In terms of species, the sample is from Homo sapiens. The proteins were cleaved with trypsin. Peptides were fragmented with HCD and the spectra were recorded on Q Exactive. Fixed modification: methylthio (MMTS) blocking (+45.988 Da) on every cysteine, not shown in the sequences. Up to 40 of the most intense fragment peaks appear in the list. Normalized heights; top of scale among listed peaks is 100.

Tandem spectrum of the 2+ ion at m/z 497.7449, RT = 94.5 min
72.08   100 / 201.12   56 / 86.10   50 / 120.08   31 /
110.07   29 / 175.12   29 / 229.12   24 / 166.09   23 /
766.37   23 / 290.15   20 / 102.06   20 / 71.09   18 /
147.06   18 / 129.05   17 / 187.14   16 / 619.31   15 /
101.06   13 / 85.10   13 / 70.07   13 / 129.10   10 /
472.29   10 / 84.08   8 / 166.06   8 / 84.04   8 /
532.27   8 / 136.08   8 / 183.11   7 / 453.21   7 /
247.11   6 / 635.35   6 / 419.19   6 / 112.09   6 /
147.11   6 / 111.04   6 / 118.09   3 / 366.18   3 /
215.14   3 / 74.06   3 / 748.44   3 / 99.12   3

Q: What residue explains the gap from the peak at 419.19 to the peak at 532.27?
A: Delta = 113.08; match: leucine or isoleucine (L/I) (residue mass 113.08).

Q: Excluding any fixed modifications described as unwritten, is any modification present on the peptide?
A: No reportable modification.

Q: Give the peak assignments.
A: 175.12 y1 +R, 290.15 y2 +D, 419.19 y3 +E, 532.27 y4 +L, 619.31 y5 +S, 766.37 y6 +F, 229.12 b2 +VE, 201.12 a2, 72.08 imm. V, 84.04 imm. E-H2O, 86.10 imm. L/I, 102.06 imm. E, 112.09 imm. R-NH3, 120.08 imm. F

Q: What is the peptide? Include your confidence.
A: VEFSLEDR - near certain

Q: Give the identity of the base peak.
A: m/z 72.08 = imm. V; the immonium ion of valine.

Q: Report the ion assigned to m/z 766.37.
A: You are looking at y6 at m/z 766.37, which corresponds to the last 6 residues (FSLEDR), charge 1+.